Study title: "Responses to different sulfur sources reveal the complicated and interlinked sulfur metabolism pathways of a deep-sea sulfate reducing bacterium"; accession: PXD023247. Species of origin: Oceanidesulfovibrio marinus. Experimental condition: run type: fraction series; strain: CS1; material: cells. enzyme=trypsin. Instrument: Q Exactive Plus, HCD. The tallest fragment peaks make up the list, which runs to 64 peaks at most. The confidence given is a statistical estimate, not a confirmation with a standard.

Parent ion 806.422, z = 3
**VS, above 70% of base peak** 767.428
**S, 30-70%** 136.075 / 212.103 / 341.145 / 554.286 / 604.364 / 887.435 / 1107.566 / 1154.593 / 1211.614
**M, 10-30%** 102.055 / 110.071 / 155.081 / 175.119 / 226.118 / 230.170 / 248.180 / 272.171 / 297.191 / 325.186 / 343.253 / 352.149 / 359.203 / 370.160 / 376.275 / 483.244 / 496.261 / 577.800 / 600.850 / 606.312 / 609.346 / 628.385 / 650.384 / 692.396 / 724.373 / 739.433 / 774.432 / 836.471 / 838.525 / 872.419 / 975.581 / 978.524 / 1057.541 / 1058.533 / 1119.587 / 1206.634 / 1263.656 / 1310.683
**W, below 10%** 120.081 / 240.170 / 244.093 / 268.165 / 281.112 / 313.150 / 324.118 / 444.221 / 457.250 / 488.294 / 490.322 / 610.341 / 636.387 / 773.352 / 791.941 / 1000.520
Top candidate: [TMT6plex]-LFNYPNEVGPGIYDIHSPR
Probability: 99%
Share of listed intensity explained: 67%
Cleavages seen: 17 of 18
Source protein: 5-methyltetrahydropteroyltriglutamate--homocysteine methyltransferase (metE, A0ABX6NJU3)
Ion assignments: 102.06 = immonium E, 110.07 = immonium H, 120.08 = immonium F, 136.08 = immonium Y, 155.08 = internal GP, 175.12 = y1, 212.10 = internal PN, 230.17 = tag ion, 244.09 = internal NE, 268.17 = internal PGI, 272.17 = y2, 325.19 = internal GPGI, 341.15 = internal PNE, 343.25 = b1, 359.20 = y3, 444.22 = y7++, 490.32 = b2, 496.26 = y4, 577.80 = y10++, 604.36 = b3, 606.31 = y11++, 609.35 = y5, 724.37 = y6, 739.43 = a4, 767.43 = b4, 887.44 = y7, 978.52 = b6, 1000.52 = y8, 1057.54 = y9, 1107.57 = b7, 1154.59 = y10, 1206.63 = b8, 1211.61 = y11, 1263.66 = b9, 1310.68 = y12